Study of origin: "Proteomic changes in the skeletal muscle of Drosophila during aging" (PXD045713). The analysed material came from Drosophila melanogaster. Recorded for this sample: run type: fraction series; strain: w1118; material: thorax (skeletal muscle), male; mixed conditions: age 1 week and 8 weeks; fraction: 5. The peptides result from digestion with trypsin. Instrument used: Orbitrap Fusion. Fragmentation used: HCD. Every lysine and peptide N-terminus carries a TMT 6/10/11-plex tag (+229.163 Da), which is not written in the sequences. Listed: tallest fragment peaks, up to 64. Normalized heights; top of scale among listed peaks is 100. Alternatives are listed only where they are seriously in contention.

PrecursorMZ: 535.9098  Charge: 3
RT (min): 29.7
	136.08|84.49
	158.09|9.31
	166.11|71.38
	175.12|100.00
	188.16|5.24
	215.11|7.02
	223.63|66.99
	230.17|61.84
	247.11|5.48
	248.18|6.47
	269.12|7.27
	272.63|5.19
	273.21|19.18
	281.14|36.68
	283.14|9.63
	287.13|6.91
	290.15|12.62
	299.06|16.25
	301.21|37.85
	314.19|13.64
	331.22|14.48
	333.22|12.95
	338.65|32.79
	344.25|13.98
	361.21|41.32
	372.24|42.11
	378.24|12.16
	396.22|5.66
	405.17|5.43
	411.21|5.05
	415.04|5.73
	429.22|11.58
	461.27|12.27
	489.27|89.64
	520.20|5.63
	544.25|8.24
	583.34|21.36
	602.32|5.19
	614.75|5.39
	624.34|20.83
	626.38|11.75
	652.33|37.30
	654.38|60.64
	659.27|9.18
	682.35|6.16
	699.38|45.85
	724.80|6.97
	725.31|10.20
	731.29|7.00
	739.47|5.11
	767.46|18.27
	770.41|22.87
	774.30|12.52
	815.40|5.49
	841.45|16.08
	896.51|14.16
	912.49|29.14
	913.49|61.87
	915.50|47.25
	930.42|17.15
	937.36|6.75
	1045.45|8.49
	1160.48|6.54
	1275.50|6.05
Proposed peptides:
#1 MQYYDDDDRR, probability 99%
PTMs: only the fixed ones; Chemical formula: C64[13C]4H101N18[15N]O24S; Precursor error: -1.0 ppm; Bond coverage: 9 of 9; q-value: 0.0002; Order not fixed by the main ion series: none
Ions assigned:
	136.08|84.49 = immonium Y
	158.09|9.31 = y1-NH3
	166.11|71.38 = y2++
	175.12|100.00 = y1
	188.16|5.24 = unassigned
	215.11|7.02 = y3-NH3++
	223.63|66.99 = y3++
	230.17|61.84 = intact tag
	247.11|5.48 = unassigned
	248.18|6.47 = unassigned
	269.12|7.27 = unassigned
	272.63|5.19 = y4-NH3++
	273.21|19.18 = unassigned
	281.14|36.68 = y4++
	283.14|9.63 = unassigned
	287.13|6.91 = unassigned
	290.15|12.62 = unassigned
	299.06|16.25 = unassigned
	301.21|37.85 = unassigned
	314.19|13.64 = y2-NH3
	331.22|14.48 = y2
	333.22|12.95 = a1
	338.65|32.79 = y5++
	344.25|13.98 = unassigned
	361.21|41.32 = b1
	372.24|42.11 = unassigned
	378.24|12.16 = unassigned
	396.22|5.66 = unassigned
	405.17|5.43 = unassigned
	411.21|5.05 = unassigned
	415.04|5.73 = unassigned
	429.22|11.58 = y3-NH3
	461.27|12.27 = a2
	489.27|89.64 = b2
	520.20|5.63 = unassigned
	544.25|8.24 = y4-NH3
	583.34|21.36 = unassigned
	602.32|5.19 = unassigned
	614.75|5.39 = y9-NH3++
	624.34|20.83 = a3
	626.38|11.75 = unassigned
	652.33|37.30 = b3
	654.38|60.64 = unassigned
	659.27|9.18 = y5-NH3
	682.35|6.16 = unassigned
	699.38|45.85 = unassigned
	724.80|6.97 = unassigned
	725.31|10.20 = unassigned
	731.29|7.00 = unassigned
	739.47|5.11 = unassigned
	767.46|18.27 = unassigned
	770.41|22.87 = unassigned
	774.30|12.52 = y6-NH3
	815.40|5.49 = b4
	841.45|16.08 = unassigned
	896.51|14.16 = unassigned
	912.49|29.14 = unassigned
	913.49|61.87 = unassigned
	915.50|47.25 = unassigned
	930.42|17.15 = b5
	937.36|6.75 = y7-NH3
	1045.45|8.49 = b6
	1160.48|6.54 = b7
	1275.50|6.05 = b8